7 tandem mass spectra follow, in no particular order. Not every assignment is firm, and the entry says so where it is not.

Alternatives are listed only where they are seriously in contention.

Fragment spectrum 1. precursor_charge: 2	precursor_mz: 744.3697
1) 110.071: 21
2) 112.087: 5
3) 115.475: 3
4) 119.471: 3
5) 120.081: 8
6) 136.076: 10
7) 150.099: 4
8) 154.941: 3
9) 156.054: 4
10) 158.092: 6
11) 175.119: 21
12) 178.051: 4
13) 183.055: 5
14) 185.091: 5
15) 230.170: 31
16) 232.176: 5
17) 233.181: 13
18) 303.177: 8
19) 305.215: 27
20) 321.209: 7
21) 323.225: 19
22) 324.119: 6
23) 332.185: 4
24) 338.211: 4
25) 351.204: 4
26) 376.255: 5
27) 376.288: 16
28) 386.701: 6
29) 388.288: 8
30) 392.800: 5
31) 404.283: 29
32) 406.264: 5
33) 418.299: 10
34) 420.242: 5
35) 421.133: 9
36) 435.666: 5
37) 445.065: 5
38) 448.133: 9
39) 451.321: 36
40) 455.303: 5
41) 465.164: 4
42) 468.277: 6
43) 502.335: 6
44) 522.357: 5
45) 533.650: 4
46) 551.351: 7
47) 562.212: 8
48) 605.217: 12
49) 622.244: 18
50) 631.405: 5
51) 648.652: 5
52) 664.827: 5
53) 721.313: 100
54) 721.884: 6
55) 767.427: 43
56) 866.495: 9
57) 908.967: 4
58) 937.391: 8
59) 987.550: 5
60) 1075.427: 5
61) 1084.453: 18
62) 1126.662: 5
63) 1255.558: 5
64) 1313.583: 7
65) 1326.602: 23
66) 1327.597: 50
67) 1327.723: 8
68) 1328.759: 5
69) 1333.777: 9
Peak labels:
y1 175.119
y2 324.119
y5 622.244
y6 721.313
y8 937.391
y9 1084.453
b1 404.283
b2 551.351
b4 767.427
b5 866.495
y1-NH3 158.092
y3-NH3 421.133
y5-NH3 605.217
a1 376.288
internal PSNC[+45.9877] 448.133
immonium R-NH3 112.087
immonium F 120.081
whole tag 305.215
Proposed peptides:
* [+304.2071]-VFTDVPSNC[+45.9877]R, fairly confident
Precursor neutral mass: 1486.725 Da

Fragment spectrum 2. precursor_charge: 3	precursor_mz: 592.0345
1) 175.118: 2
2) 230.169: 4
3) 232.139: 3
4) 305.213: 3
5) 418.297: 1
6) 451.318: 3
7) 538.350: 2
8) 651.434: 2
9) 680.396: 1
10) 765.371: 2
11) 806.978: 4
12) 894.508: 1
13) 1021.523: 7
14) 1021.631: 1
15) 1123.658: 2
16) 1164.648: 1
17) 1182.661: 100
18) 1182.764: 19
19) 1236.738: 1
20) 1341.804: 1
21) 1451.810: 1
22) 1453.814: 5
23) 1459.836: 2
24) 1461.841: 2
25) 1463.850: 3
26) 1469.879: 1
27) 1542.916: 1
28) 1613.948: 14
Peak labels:
y1 451.318
y2 538.350
y3 651.434
b4 1123.658
b5 1236.738
whole tag 305.213
Proposed peptides:
* [TMTpro]-QK[TMTpro]EELSK[TMTpro], fairly confident
Molecular formula: C60[13C]21H139N13[15N]6O23
Cleavages seen: 3 of 6
Precursor neutral mass: 1773.082 Da

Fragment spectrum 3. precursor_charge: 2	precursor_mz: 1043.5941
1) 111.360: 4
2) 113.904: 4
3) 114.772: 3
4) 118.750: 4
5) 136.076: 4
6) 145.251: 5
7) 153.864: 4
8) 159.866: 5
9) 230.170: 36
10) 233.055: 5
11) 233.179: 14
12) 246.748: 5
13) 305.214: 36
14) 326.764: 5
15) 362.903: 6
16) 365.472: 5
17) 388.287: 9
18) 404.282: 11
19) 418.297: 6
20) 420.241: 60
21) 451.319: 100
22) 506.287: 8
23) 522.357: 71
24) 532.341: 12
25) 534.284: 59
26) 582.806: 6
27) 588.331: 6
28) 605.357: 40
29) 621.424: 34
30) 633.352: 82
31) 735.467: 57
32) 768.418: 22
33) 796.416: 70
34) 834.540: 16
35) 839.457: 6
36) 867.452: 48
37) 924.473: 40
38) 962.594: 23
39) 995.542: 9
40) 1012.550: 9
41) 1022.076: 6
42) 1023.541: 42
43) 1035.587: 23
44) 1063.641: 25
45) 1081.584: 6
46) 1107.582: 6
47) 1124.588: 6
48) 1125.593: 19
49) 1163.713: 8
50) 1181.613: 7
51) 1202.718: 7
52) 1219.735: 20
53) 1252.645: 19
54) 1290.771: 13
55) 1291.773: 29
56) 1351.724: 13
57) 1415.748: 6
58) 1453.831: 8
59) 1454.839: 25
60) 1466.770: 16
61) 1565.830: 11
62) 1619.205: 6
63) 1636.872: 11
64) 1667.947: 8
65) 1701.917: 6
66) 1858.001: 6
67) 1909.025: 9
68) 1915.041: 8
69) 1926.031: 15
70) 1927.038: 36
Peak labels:
y1 451.319
y2 522.357
y3 621.424
y4 735.467
y5 834.540
y7 962.594
y8 1063.641
y10 1219.735
y11 1290.771
y12 1453.831
b1 420.241
b2 534.284
b3 633.352
b4 796.416
b5 867.452
b6 924.473
b7 1023.541
b8 1124.588
b9 1181.613
b10 1252.645
b11 1351.724
a2 506.287
a3 605.357
a4 768.418
a5 839.457
a7 995.542
immonium Y 136.076
whole tag 305.214
Proposed peptides:
* [TMTpro]-DNVYAGVTGAVNVAK[TMTpro], confident
Molecular formula: C80[13C]14H154N20[15N]4O28
Cleavages seen: 14 of 14
Precursor neutral mass: 2085.174 Da

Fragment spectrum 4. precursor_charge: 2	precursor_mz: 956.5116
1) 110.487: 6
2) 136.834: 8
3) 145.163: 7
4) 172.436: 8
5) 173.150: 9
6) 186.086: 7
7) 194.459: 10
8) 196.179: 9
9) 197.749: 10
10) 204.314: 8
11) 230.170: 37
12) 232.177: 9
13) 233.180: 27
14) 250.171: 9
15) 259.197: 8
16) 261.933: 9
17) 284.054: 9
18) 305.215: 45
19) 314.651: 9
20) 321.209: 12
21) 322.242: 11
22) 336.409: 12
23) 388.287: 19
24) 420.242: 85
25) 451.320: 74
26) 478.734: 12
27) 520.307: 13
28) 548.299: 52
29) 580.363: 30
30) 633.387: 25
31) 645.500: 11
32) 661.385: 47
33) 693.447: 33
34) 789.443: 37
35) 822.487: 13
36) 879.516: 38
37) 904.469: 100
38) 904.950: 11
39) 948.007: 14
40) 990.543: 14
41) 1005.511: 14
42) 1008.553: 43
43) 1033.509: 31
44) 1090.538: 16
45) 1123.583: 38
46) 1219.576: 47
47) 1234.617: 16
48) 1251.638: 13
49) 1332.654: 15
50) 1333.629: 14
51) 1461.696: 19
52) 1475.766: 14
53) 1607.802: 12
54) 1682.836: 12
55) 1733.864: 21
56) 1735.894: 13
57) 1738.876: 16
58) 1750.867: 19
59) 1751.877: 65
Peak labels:
y1 451.320
y2 580.363
y3 693.447
y4 822.487
y5 879.516
y6 1008.553
y7 1123.583
y8 1251.638
b1 420.242
b2 548.299
b3 661.385
b4 789.443
b5 904.469
b6 1033.509
b7 1090.538
b8 1219.576
b9 1332.654
b10 1461.696
y6-H2O 990.543
y8-NH3 1234.617
y10-NH3 1475.766
a2 520.307
a3 633.387
a6 1005.511
parent-NH3^2+ 948.007
whole tag 305.215
Proposed peptides:
* [TMTpro]-DQLQDEGELEK[TMTpro], confident
Molecular formula: C69[13C]14H136N16[15N]4O30
Cleavages seen: 10 of 10
Precursor neutral mass: 1911.009 Da

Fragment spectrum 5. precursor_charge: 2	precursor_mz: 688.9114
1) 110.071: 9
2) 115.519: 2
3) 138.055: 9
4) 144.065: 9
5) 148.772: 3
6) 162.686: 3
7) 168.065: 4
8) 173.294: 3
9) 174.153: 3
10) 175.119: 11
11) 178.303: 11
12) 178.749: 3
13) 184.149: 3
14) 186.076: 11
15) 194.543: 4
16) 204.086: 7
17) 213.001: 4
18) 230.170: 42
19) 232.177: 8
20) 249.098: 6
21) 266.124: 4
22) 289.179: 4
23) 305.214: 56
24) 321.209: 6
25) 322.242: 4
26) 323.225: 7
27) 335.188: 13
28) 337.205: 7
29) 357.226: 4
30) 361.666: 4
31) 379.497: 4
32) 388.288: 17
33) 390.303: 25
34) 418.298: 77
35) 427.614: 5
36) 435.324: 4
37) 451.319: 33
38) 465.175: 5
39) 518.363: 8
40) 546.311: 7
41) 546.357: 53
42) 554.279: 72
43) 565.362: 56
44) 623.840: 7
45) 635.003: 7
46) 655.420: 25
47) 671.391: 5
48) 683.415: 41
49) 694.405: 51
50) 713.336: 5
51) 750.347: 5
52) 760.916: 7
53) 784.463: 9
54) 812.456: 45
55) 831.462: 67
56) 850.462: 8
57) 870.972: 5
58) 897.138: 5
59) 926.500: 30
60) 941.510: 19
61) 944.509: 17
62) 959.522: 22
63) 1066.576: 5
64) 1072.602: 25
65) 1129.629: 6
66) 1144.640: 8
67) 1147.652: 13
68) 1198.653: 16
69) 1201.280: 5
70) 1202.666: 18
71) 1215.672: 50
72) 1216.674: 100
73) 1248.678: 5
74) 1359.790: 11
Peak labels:
y1 451.319
y2 565.362
y3 694.405
y6 959.522
b1 418.298
b4 683.415
b5 812.456
b6 926.500
y6-H2O 941.510
a1 390.303
a4 655.420
a5 784.463
internal HGA 266.124
immonium H 110.071
whole tag 305.214
Proposed peptides:
* [TMTpro]-IHGAENK[TMTpro], leaning
Precursor neutral mass: 1375.808 Da

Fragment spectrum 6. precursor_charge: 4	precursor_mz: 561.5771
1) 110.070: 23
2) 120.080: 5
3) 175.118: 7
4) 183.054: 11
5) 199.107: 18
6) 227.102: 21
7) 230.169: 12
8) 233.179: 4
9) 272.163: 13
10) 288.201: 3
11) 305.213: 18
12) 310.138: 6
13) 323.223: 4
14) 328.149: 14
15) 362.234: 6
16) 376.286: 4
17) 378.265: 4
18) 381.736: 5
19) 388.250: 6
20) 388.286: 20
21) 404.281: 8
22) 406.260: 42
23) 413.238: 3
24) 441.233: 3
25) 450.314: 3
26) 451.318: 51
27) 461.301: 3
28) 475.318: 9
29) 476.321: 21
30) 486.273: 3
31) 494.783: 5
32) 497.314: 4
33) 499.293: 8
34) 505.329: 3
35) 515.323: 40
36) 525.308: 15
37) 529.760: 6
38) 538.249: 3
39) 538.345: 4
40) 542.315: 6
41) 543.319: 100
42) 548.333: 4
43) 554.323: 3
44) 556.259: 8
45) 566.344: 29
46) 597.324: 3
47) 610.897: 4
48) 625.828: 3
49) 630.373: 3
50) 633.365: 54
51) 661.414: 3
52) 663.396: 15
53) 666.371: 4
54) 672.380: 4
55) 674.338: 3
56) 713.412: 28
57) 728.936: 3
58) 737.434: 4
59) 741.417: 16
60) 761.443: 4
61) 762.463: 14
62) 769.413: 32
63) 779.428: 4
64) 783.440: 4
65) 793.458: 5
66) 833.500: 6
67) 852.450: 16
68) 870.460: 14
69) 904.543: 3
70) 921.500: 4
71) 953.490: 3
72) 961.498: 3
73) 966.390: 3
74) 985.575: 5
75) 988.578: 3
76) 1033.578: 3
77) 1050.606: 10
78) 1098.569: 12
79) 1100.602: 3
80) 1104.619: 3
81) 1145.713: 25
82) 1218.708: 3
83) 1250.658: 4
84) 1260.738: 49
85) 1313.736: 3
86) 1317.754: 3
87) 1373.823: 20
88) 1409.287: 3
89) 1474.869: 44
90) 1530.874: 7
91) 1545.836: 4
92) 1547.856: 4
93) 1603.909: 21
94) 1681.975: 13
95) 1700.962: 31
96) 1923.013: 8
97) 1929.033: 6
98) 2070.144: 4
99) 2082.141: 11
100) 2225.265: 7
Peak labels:
y1 451.318
y2 566.344
y3 713.412
y4 1145.713
y5 1260.738
y6 1373.823
y7 1474.869
y8 1603.909
y9 1700.962
b1 406.260
b2 543.319
b2^2+ 272.163
b4 769.413
b5 870.460
b7 1098.569
b8 1530.874
y2-H2O 548.333
y7-H2O^2+ 728.936
y8-H2O^2+ 793.458
b2-H2O 525.308
b5-H2O 852.450
a1 378.265
a2 515.323
a4 741.417
internal PE-CO 199.107
internal PE 227.102
internal PET-H2O 310.138
internal PET 328.149
internal PETL 441.233
internal PETLD 556.259
internal LDK[TMTpro] 661.414
internal TLDK[TMTpro] 762.463
immonium H 110.070
immonium F 120.080
whole tag 305.213
Proposed peptides:
* [TMTpro]-THPETLDK[TMTpro]FDK[TMTpro], confident
Molecular formula: C83[13C]21H166N18[15N]6O29
Cleavages seen: 10 of 10
Precursor neutral mass: 2242.279 Da

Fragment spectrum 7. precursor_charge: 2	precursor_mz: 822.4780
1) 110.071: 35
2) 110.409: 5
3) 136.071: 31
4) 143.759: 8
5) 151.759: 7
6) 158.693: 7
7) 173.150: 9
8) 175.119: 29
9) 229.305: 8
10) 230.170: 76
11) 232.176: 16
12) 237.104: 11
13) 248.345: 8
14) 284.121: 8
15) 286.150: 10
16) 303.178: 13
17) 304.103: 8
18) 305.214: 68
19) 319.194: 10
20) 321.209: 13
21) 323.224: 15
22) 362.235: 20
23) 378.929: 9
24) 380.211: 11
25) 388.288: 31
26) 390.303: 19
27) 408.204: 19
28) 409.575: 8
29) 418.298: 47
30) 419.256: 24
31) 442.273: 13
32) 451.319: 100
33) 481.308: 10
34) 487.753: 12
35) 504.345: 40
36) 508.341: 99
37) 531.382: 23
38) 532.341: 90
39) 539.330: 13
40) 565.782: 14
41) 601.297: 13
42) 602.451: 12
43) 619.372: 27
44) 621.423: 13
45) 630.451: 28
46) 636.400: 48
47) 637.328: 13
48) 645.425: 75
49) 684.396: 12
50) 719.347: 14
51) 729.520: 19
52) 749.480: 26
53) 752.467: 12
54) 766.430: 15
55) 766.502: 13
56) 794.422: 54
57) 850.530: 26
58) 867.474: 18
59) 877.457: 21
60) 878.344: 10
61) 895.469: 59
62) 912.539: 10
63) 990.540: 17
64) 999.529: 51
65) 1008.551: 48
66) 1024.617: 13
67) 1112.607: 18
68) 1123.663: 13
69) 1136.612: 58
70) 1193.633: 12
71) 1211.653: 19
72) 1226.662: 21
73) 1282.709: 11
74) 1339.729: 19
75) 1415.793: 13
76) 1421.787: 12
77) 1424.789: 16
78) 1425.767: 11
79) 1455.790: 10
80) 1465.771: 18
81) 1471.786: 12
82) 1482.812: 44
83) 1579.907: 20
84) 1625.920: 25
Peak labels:
y1 451.319
y2 508.341
y3 636.400
y4 749.480
y5 850.530
y6 999.529
y7 1112.607
y9 1282.709
b1 362.235
b2 419.256
b3 532.341
b4 645.425
b5 794.422
b6 895.469
b7 1008.551
b8 1136.612
b9 1193.633
y3-NH3 619.372
b6-H2O 877.457
b7-H2O 990.540
a3 504.345
a5 766.430
a6 867.474
whole tag 305.214
Proposed peptides:
* [+304.2071]-GGLLC[+45.9877]TLQGK[+304.2071], fairly confident
Precursor neutral mass: 1642.941 Da

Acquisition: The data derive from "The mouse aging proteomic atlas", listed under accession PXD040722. The specimen is from Mus musculus. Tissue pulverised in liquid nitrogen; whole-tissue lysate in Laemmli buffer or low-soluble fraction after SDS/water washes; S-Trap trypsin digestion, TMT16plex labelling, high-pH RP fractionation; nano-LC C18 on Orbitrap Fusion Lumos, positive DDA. The digest was prepared with trypsin. Run on Orbitrap Fusion Lumos.